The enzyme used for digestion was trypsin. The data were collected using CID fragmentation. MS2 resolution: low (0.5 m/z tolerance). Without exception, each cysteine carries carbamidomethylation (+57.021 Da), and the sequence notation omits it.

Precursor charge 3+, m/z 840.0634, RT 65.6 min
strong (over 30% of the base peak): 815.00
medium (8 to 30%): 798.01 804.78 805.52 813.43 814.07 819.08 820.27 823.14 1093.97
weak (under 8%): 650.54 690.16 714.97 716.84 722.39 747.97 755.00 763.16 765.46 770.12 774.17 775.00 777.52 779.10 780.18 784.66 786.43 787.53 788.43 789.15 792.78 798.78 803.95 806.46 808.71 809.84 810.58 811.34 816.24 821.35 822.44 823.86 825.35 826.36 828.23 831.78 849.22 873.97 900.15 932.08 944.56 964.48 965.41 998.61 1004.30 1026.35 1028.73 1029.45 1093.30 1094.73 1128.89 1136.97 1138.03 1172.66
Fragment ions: no ion series assigned
Assignment: unassigned
Observed mass: 2517.168 Da